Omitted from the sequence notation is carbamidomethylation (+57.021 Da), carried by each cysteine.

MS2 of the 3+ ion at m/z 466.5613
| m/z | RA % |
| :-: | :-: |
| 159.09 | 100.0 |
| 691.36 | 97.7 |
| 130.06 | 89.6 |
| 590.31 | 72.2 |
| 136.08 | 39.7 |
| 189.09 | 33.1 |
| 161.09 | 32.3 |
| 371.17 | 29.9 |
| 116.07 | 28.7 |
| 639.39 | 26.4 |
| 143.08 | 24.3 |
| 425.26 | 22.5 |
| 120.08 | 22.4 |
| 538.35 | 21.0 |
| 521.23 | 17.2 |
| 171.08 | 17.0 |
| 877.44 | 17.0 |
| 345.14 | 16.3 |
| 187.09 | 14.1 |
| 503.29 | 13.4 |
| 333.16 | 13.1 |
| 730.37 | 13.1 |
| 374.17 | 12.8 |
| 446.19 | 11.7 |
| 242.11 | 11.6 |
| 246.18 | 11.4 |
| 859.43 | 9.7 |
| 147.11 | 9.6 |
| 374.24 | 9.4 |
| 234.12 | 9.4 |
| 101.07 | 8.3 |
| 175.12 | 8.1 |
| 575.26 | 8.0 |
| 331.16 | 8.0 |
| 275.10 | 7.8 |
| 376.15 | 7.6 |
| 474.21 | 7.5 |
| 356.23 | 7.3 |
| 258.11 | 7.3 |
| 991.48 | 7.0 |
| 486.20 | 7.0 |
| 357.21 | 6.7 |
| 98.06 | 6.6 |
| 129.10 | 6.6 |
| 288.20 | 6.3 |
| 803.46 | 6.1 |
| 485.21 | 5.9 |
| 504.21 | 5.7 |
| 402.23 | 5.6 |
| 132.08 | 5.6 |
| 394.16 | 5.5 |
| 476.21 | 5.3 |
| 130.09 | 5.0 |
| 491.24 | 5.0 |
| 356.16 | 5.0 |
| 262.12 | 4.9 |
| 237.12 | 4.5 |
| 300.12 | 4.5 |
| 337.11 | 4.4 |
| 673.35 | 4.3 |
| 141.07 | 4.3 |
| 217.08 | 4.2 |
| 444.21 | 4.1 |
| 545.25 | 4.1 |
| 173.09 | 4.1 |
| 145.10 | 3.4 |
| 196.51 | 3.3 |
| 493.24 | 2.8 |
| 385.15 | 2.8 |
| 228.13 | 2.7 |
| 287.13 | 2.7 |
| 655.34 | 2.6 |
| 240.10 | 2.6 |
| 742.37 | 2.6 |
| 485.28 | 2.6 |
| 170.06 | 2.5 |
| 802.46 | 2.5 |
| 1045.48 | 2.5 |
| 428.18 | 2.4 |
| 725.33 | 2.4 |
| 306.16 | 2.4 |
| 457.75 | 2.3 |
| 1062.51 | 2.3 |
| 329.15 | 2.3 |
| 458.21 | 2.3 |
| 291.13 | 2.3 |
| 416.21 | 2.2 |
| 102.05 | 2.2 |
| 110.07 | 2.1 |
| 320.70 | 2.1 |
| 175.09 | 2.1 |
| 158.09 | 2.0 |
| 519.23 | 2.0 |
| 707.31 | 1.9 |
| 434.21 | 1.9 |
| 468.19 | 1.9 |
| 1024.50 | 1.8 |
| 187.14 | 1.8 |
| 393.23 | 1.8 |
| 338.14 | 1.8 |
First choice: STANFWTSEQVK
Confidence: 0.99
Mods: none | Chemical formula: C62H92N16O21 | Theoretical neutral mass: 1396.6623 Da | Precursor mass error: -0.2 ppm | Matched intensity: 55% | Backbone bonds with an ion: 8 of 11 | Species: Sordaria macrospora | Observed mass: 1396.662 Da
Matched peaks:
- 101.07: Imm-Q
- 102.05: Imm-E
- 120.08: Imm-F
- 129.10: y1-18
- 130.09: y1-17
- 145.10: int(TA-28)
- 147.11: y1
- 159.09: Imm-W
- 161.09: a2
- 171.08: b2-18
- 173.09: int(TA)
- 189.09: b2
- 217.08: int(SE)
- 228.13: int(QV)
- 234.12: int(NF-28)
- 240.10: int(EQ-18)
- 242.11: b3-18
- 246.18: y2
- 258.11: int(EQ)
- 262.12: int(NF)
- 287.13: int(TAN)
- 333.16: int(ANF)
- 345.14: int(SEQ)
- 356.16: b4-18
- 356.23: y3-18
- 357.21: y3-17
- 374.17: b4
- 374.24: y3
- 444.21: int(SEQV)
- 446.19: int(TSEQ)
- 493.24: a5
- 504.21: b5-17
- 519.23: int(ANFW)
- 521.23: b5
- 590.31: y5
- 673.35: y6-18
- 691.36: y6
- 707.31: b6
- 859.43: y7-18
- 877.44: y7
- 1024.50: y8

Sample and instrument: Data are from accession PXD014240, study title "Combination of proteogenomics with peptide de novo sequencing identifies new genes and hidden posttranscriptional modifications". The specimen is from Sordaria macrospora. The sample: strain: R19027 (wild type); genotype: wild type; genome: PRJNA391581; material: mycelium; time: 7 days; medium: BMM liquid medium; method: trypsin digestion, pH 8. Cleaved with trypsin.